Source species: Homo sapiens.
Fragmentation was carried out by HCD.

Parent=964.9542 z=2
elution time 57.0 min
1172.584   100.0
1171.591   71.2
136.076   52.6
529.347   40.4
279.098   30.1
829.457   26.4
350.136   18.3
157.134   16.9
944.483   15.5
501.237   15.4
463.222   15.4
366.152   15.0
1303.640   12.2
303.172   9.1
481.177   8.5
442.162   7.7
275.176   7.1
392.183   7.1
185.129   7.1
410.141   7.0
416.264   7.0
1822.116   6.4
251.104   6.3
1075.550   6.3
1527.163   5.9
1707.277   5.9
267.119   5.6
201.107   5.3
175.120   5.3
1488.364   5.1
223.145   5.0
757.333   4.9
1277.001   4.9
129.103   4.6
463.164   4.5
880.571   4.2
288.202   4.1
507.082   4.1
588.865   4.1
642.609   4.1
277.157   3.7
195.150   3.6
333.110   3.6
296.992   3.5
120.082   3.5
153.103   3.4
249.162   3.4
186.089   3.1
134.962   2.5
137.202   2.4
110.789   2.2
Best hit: ALYDYMPMN(+0.98)ANDLQLR
Estimated confidence: near certain, 98%
Calculated monoisotopic mass: 1927.8808 Da | Precursor mass error: +6.7 ppm | Bonds covered: 9 of 15 | Protein: Tyrosine-protein kinase BTK (BTK, Q06187) | Residues: 221-236 | Observed mass: 1927.894 Da
Fragment matches:
136.076: imm. Y
157.134: a2
175.120: y1
185.129: b2
186.089: internal AN
249.162: internal LY-CO
251.104: internal YD-CO
277.157: internal LY
279.098: internal YD
288.202: y2
392.183: internal LYD
410.141: internal DYM
416.264: y3
442.162: internal YDY
463.222: b4
529.347: y4
757.333: b6
829.457: y7
944.483: y8
1172.584: y10